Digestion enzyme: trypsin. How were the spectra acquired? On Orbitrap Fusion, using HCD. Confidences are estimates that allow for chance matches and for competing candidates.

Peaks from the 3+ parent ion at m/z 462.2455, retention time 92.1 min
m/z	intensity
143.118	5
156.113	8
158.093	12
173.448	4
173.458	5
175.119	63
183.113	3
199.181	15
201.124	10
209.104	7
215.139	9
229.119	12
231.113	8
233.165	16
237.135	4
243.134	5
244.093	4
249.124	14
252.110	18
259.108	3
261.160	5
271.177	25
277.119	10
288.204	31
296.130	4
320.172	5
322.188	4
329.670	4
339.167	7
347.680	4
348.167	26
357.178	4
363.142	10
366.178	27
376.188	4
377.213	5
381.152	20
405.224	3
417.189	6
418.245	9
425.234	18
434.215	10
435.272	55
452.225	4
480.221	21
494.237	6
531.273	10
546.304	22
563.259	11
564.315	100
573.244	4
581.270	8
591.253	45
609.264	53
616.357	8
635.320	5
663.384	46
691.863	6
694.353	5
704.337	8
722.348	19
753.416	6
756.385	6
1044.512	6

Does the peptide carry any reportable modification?
Negative.

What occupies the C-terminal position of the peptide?
R, arginine.

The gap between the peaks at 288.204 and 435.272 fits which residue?
Measured gap 147.068 versus residue mass 147.068: a match to phenylalanine (F).

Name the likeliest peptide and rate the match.
EVHNELVEFLR (99%)

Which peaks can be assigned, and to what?
y1-NH3 at 158.093 | y1 at 175.119 | a2 at 201.124 | int(EL-CO) at 215.139 | b2 at 229.119 | int(FL-CO) at 233.165 | int(VH) at 237.135 | int(EL) at 243.134 | int(NE) at 244.093 | int(EF-CO) at 249.124 | int(HN) at 252.110 | int(EF-H2O) at 259.108 | int(FL) at 261.160 | y2-NH3 at 271.177 | int(EF) at 277.119 | y2 at 288.204 | b5-H2O²⁺ at 296.130 | int(NEL-H2O) at 339.167 | b3-H2O at 348.167 | int(NEL) at 357.178 | int(HNE-H2O) at 363.142 | b3 at 366.178 | int(VEF) at 376.188 | int(HNE) at 381.152 | y3-NH3 at 418.245 | y3 at 435.272 | a4 at 452.225 | b4 at 480.221 | int(HNEL) at 494.237 | y4-H2O at 546.304 | y4 at 564.315 | a5 at 581.270 | b5-H2O at 591.253 | b5 at 609.264 | y5 at 663.384 | a6 at 694.353 | b6-H2O at 704.337 | b6 at 722.348

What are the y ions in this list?
y1, y2, y3, y4 and y5.

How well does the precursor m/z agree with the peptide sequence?
The theoretical m/z is 462.2455, which gives an error of 0.0 ppm.

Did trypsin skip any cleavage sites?
No, none.